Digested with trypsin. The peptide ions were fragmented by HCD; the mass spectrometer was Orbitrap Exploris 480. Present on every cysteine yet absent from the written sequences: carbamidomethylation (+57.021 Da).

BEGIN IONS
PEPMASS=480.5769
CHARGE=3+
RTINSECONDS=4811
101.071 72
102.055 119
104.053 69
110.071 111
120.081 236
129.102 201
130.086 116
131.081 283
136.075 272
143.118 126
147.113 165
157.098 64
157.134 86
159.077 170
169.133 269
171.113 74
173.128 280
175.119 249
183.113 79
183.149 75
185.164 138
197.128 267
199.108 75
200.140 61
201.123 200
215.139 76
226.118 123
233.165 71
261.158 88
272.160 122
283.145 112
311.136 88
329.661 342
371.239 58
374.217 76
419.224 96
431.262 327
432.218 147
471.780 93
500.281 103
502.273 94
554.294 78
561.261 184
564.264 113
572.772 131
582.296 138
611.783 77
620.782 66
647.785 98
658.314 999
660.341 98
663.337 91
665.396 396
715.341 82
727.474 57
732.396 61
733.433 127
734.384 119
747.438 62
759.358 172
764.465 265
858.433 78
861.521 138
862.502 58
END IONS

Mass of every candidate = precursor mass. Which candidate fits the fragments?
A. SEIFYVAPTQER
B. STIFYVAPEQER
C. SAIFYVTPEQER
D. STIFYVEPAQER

The answer is C. Matched b and y ions by option: 2 for A, 5 for B, 11 for C and 2 for D.

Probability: 0.99
Fragment assignments:
- 101.071: immonium Q
- 102.055: immonium E
- 120.081: immonium F
- 131.081: a2+
- 136.075: immonium Y
- 159.077: b2+
- 175.119: y1+
- 272.160: b3+
- 329.661: y5++
- 419.224: b4+
- 432.218: y3+
- 554.294: a5+
- 561.261: y4+
- 582.296: b5+
- 658.314: y5+
- 663.337: b6-H2O+
- 759.358: y6+
- 858.433: y7+